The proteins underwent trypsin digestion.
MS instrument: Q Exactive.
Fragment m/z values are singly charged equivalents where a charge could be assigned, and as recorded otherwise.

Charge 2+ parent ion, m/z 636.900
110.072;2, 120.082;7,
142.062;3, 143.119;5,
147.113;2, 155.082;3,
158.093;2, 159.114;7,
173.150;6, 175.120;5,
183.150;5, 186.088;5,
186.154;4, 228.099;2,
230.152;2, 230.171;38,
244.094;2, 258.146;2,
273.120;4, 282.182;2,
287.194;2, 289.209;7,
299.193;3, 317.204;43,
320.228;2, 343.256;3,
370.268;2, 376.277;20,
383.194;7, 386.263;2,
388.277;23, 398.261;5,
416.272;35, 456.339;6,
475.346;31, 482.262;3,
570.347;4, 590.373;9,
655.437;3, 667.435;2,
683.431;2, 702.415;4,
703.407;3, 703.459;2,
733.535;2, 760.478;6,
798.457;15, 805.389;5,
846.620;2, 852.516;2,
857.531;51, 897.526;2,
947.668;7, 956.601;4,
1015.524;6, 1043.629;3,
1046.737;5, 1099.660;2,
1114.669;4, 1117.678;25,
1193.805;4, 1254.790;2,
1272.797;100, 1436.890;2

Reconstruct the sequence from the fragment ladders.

The precursor has m/z 636.900 and charge 2+, which gives a neutral mass of 1271.785 Da.

Starting from water plus a proton (19.018), the y series reads from the C-terminus:
y1 376.277: +357.259 = K(+229.16)
y2 475.346: +99.069 = V
y3 590.373: +115.027 = D
y4 703.459: +113.086 = L/I
y5 760.478: +57.019 = G
y6 857.531: +97.053 = P
y7 956.601: +99.070 = V
Gap between the last y ion and the whole peptide (MH+): 316.19 = S with the terminal +229.16

b series, reading in from the N-terminus, initial value a proton (1.007):
b1 317.204: +316.197 = S with the terminal +229.16
b2 416.272: +99.068 = V
b4 570.347: +154.075 = a gap consistent with G + P
b5 683.431: +113.084 = L/I
b6 798.457: +115.026 = D
b7 897.526: +99.069 = V
Remainder from the last b ion to MH+ minus water: 357.26 = K(+229.16)

We match the spectrum to (+229.16)-SVPGIDVK(+229.16), calculated mass 1271.785 Da. The mass differences alone cannot distinguish L from I.

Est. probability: 99%
Fragment assignments: 376.277 = y(1) | 475.346 = y(2) | 590.373 = y(3) | 703.459 = y(4) | 760.478 = y(5) | 857.531 = y(6) | 956.601 = y(7) | 317.204 = b(1) | 416.272 = b(2) | 570.347 = b(4) | 683.431 = b(5) | 798.457 = b(6) | 897.526 = b(7) | 398.261 = b(2)-H2O | 289.209 = a(1) | 388.277 = a(2) | 655.437 = a(5) | 1272.797 = precursor | 155.082 = int(PG) | 383.194 = int(PGID) | 482.262 = int(PGIDV) | 230.171 = tag ion